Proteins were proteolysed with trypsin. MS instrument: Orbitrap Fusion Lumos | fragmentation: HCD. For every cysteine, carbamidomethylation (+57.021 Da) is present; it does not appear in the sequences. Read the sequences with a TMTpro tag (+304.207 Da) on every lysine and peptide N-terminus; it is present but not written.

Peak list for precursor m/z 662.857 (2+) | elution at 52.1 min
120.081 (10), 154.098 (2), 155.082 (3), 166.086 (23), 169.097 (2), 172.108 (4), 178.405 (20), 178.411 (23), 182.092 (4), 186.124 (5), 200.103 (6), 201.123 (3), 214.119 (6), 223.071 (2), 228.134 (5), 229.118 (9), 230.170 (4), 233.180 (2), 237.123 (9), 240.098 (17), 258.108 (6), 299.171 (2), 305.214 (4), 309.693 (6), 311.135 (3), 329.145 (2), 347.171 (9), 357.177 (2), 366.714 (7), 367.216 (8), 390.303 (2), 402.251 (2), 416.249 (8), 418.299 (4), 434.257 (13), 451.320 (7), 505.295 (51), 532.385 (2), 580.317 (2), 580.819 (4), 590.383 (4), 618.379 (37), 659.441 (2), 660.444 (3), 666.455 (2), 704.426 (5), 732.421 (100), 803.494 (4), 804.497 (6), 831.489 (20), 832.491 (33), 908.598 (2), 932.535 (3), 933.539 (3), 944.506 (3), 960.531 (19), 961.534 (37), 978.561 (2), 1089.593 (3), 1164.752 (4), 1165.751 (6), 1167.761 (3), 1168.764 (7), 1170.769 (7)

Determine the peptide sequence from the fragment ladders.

Precursor m/z 662.857, charge 2+, neutral mass 1323.699 Da.

b-ion series, N-terminus onward, starting at 1.007 (a proton):
b1 434.257: +433.250 = E with the terminal +304.21
b2 505.295: +71.038 = A
b3 618.379: +113.084 = L/I
b4 732.421: +114.042 = N
b5 831.489: +99.068 = V
b6 960.531: +129.042 = E
End of the b ladder to MH+ - H2O: 346.17 = a stretch of undetermined residues

Result: EALNVE<gap 346.17>, incomplete where a mass is shown. Each L may be isoleucine.

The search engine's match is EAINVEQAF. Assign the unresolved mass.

346.17 = QAF (calculated 346.164)
The whole peptide comes to 1323.700 Da, against 1323.699 measured.

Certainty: 99%
Labelled peaks:
| m/z | ion |
|---|---|
| 120.081 | imm. F |
| 166.086 | y1 |
| 172.108 | int. QA-CO |
| 186.124 | int. NV-CO |
| 200.103 | int. QA |
| 201.123 | int. VE-CO |
| 214.119 | int. NV |
| 228.134 | int. IN |
| 229.118 | int. VE |
| 237.123 | y2 |
| 240.098 | int. EQ-H2O |
| 258.108 | int. EQ |
| 299.171 | int. AIN |
| 305.214 | whole tag |
| 311.135 | int. EQA-H2O |
| 329.145 | int. EQA |
| 347.171 | y3-H2O |
| 357.177 | int. VEQ |
| 434.257 | b1 |
| 505.295 | b2 |
| 590.383 | a3 |
| 618.379 | b3 |
| 704.426 | a4 |
| 732.421 | b4 |
| 803.494 | a5 |
| 831.489 | b5 |
| 932.535 | a6 |
| 960.531 | b6 |